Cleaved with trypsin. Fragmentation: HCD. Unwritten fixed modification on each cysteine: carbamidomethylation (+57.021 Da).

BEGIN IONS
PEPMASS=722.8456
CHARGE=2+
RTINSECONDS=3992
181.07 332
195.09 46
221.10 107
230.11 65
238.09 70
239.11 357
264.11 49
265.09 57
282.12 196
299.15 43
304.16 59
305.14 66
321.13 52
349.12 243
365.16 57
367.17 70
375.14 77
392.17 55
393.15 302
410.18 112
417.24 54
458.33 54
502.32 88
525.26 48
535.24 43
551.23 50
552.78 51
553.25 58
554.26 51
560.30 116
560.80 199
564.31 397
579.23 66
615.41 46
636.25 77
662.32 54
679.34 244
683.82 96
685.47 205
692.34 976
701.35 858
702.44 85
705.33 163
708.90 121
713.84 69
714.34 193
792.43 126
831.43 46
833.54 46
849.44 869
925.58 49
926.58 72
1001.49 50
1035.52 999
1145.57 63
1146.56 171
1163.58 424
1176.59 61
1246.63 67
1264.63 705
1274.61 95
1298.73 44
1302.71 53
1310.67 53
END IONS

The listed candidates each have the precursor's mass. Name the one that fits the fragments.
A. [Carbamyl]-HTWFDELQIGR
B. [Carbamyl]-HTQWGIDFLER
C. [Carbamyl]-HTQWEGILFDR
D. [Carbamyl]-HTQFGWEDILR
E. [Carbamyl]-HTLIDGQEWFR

Option B, [Carbamyl]-HTQWGIDFLER.

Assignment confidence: fairly high
Assigned peaks:
304.16 y2 +ER
417.24 y3 +L
564.31 y4 +F
679.34 y5 +D
792.43 y6 +I
849.44 y7 +G
1035.52 y8 +W
1163.58 y9 +Q
1264.63 y10 +T
181.07 b1 +[Carbamyl]-H
282.12 b2 +T
410.18 b3 +Q
662.32 y5-NH3
1145.57 y9-H2O
1146.56 y9-NH3
264.11 b2-H2O
392.17 b3-H2O
393.15 b3-NH3
579.23 b4-NH3
636.25 b5-NH3
713.84 precursor-H2O++
714.34 precursor-NH3++
230.11 int(TQ)